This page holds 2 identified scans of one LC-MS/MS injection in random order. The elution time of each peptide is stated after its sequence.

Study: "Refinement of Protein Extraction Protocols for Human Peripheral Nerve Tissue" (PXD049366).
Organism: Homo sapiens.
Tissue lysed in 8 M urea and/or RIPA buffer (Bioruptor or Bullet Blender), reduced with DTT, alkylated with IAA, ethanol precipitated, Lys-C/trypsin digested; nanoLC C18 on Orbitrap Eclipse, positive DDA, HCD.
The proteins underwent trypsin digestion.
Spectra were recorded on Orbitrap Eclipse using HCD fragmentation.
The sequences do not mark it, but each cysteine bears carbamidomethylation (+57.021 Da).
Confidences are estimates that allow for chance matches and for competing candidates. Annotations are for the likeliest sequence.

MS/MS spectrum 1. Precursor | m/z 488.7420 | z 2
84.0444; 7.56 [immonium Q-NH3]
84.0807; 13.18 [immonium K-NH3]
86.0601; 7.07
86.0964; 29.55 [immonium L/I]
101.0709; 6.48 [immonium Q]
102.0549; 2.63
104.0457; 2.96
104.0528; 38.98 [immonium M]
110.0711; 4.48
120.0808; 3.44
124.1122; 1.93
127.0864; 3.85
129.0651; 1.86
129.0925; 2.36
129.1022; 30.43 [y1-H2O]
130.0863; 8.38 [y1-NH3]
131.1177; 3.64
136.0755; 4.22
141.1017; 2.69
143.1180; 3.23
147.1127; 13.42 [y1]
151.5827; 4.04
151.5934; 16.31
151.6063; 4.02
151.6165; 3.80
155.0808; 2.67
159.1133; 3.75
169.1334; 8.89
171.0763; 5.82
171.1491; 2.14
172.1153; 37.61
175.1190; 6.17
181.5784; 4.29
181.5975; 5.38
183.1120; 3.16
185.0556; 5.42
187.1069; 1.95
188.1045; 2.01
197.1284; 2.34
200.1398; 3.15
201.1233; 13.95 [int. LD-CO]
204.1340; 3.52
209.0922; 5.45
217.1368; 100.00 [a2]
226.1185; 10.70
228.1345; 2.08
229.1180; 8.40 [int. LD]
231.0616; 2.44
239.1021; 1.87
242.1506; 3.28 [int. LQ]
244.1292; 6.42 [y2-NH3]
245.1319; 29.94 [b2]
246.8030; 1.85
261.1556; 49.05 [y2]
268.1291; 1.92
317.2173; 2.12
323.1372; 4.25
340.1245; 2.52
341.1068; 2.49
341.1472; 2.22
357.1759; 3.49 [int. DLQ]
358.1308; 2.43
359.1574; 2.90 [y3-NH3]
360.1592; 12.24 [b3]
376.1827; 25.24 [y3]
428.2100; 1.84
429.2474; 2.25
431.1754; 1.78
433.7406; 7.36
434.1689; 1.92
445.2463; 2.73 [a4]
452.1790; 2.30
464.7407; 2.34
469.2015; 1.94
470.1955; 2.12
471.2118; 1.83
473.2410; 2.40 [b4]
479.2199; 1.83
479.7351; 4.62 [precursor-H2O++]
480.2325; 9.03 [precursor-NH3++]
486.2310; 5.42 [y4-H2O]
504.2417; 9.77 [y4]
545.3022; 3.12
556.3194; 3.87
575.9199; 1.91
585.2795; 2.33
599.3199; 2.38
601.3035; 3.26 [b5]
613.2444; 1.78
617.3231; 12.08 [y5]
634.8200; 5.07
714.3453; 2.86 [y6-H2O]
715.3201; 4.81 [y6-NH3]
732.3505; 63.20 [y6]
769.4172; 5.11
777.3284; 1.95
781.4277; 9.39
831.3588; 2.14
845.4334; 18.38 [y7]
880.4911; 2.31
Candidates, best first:
#1 MLDLQN[+0.9840]NK (0.98)
Recorded at 42.3 min

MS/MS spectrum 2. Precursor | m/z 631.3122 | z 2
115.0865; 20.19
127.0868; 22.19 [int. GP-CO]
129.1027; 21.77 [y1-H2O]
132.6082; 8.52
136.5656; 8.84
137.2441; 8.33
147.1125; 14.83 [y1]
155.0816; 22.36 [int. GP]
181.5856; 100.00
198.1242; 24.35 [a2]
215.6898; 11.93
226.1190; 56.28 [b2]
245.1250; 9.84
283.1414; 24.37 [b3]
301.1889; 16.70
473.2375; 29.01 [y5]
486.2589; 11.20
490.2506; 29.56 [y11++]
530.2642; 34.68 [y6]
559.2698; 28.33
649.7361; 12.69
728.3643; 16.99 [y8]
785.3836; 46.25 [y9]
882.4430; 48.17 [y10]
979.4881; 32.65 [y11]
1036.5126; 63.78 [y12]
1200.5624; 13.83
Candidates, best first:
#1 PQGPPGPTGPGGDK (0.99)
Recorded at 26.6 min